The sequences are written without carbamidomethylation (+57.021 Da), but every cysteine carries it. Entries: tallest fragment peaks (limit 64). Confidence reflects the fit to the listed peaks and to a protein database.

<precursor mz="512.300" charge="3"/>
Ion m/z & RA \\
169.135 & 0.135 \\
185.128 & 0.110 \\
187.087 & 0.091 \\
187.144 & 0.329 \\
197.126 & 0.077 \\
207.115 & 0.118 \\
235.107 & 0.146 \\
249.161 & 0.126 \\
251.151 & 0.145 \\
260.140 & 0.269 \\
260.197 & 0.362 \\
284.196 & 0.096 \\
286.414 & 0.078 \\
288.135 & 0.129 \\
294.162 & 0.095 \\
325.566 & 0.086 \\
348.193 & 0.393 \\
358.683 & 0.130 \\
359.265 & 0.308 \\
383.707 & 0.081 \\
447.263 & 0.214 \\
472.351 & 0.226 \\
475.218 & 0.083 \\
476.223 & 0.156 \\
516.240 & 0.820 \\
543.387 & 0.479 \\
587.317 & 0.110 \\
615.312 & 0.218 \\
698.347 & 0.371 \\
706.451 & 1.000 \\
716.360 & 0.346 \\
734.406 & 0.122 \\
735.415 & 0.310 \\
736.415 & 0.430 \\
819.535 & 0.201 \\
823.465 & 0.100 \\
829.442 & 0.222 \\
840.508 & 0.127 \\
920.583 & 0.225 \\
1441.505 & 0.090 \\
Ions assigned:
260.197 y2 +LK
359.265 y3 +V
472.351 y4 +I
543.387 y5 +A
706.451 y6 +Y
819.535 y7 +I
920.583 y8 +T
516.240 b5
615.312 b6 +V
716.360 b7 +T
358.683 b7++
829.442 b8 +I
698.347 b7-H2O
587.317 a6
185.128 internal AI
235.107 internal YA
284.196 internal AIV
348.193 internal IYA
447.263 internal YAIV
Sequences that fit:
1. KTGNDVTIYAIVLK [0.99]
Modifications: none
Backbone bonds with an ion: 8 of 13
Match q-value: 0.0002
Protein's organism: Ramazzottius varieornatus
Precursor neutral mass: 1533.878 Da
Residues whose order the peaks leave open: K1-D5, L13-K14

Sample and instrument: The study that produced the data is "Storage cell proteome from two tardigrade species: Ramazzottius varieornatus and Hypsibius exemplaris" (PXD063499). The study's record names Ramazzottius varieornatus and Hypsibius exemplaris. The sample: material: storage cells; treatment: starved 48 h. The protease used was trypsin. MS/MS on Orbitrap Exploris 480, fragmentation by HCD.